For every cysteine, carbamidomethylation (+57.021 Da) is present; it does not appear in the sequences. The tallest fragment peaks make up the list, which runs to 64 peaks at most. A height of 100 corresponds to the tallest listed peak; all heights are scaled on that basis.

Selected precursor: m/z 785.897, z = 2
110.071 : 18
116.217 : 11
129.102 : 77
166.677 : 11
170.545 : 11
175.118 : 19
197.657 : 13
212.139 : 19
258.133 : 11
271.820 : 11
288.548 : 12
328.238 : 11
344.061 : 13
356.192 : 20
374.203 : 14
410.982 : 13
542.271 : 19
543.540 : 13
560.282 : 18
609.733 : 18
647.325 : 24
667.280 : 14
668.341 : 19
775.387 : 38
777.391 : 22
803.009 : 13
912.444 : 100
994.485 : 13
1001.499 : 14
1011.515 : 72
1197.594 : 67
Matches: {"GSTKWVHQACLQR": 0.99}
Mods: only the fixed ones | Bond coverage: 6 of 12 | Species: Homo sapiens | Observed mass: 1569.779 Da | Order taken from the database: G1-K4, A9-Q12
Ion assignments: y7+ (912.444), y8+ (1011.515), y9+ (1197.594), y6+ (775.387), y5+ (647.325), prec-NH3++ (777.391), b4-H2O+ (356.192), b5-H2O+ (542.271), y1+ (175.118), b5+ (560.282), immonium H (110.071), b4+ (374.203), y8-NH3+ (994.485)

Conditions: The study covers Homo sapiens and Mus musculus. enzyme=trypsin. Measured on Q Exactive.